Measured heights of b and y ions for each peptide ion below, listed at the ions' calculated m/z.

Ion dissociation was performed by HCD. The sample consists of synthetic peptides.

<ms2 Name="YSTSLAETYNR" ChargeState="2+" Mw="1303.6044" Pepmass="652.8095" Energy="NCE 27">
<mz>175.119 251.103 289.162 352.150 377.180 433.722 439.182 452.225 477.238 527.762 552.266 553.273 571.278 623.304 682.315 752.346 753.353 853.394 866.437 953.469 1054.516 1141.548</mz>
<intensity>3 19 6 2 1 3 4 11 1 6 5 30 2 2 44 1 100 1 28 31 28 12</intensity>
<annotation>"y1" "b2" "y2" "b3" "y6++" "y7++" "b4" "y3" "y8++" "y9++" "b5" "y4" "y10++" "b6" "y5" "b7" "y6" "b8" "y7" "y8" "y9" "y10"</annotation>
</ms2>

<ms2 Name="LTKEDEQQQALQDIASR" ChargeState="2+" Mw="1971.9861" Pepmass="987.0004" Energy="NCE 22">
<mz>175.119 262.151 333.188 343.234 446.272 472.277 561.299 587.304 689.358 716.346 802.442 844.405 873.479 879.935 930.458 972.463 1001.537 1100.522 1129.596 1171.559 1257.655 1284.643 1386.697 1412.702 1501.724 1527.729 1630.767 1711.850</mz>
<intensity>18 33 58 9 75 20 39 45 52 27 45 24 40 100 16 29 43 32 33 30 33 31 35 24 19 45 16 21</intensity>
<annotation>"y1" "y2" "y3" "b3" "y4" "b4" "y5" "b5" "y6" "b6" "y7" "b7" "y8" "y15++" "y16++" "b8" "y9" "b9" "y10" "b10" "y11" "b11" "y12" "b12" "y13" "b13" "y14" "b15"</annotation>
</ms2>

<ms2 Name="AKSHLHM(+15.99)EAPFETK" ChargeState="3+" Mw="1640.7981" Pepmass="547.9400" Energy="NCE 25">
<mz>147.113 200.139 248.160 269.161 287.171 311.166 337.690 377.203 411.206 411.208 424.230 475.729 484.723 511.248 524.271 537.314 553.253 609.795 621.324 633.308 674.373 678.324 692.361 697.830 721.840 748.354 785.888 821.404 821.409 968.439 1021.488 1105.498</mz>
<intensity>14 23 30 3 3 5 11 5 10 10 5 11 12 41 15 6 14 10 39 7 10 9 11 39 100 12 2 13 13 8 7 2</intensity>
<annotation>"y1" "b2" "y2" "b5++" "b3" "y5++" "b6++" "y3" "y7++" "b7++" "b4" "b8++" "y8++" "b9++" "y4" "b5" "y9++" "y10++" "y5" "b11++" "b6" "y11++" "y6" "b12++" "y12++" "b13++" "y13++" "y7" "b7" "y8" "b9" "y9"</annotation>
</ms2>

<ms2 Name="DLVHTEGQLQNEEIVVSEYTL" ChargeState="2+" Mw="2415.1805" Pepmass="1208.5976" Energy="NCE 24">
<mz>233.150 396.213 612.288 695.336 711.356 747.347 803.889 810.424 853.423 880.416 902.957 946.473 993.500 1010.995 1092.526 1121.559 1143.050 1235.601 1364.644 1493.687 1606.771 1705.839 1804.908 1891.940</mz>
<intensity>18 33 34 10 45 38 94 22 100 15 70 16 25 14 35 26 32 8 18 32 75 71 79 11</intensity>
<annotation>"y2" "y3" "y5" "b6" "y6" "b13++" "b14++" "y7" "b15++" "b8" "b16++" "b17++" "b9" "b18++" "b19++" "b10" "b20++" "b11" "b12" "b13" "b14" "b15" "b16" "b17"</annotation>
</ms2>

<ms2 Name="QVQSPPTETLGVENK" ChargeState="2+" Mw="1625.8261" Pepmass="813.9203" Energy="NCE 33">
<mz>147.113 228.134 261.156 356.193 390.198 443.225 489.267 544.285 546.288 592.812 636.328 659.372 760.420 889.463 990.510 1087.563 1184.616 1271.648 1399.706</mz>
<intensity>8 33 19 21 11 8 5 10 25 82 1 12 20 8 8 36 100 31 6</intensity>
<annotation>"y1" "b2" "y2" "b3" "y3" "b4" "y4" "y10++" "y5" "y11++" "y12++" "y6" "y7" "y8" "y9" "y10" "y11" "y12" "y13"</annotation>
</ms2>

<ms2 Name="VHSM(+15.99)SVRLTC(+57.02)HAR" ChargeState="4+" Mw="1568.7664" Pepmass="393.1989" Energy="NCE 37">
<mz>175.119 192.111 237.135 246.156 272.126 322.650 338.187 367.198 379.192 383.215 457.243 506.777 543.246 550.293 644.293 757.377</mz>
<intensity>95 28 41 100 5 4 8 10 10 50 14 29 29 86 22 30</intensity>
<annotation>"y1" "y3++" "b2" "y2" "y4++" "y5++" "y8+++" "y9+++" "y6++" "y3" "y7++" "y8++" "y4" "y9++" "y5" "y6"</annotation>
</ms2>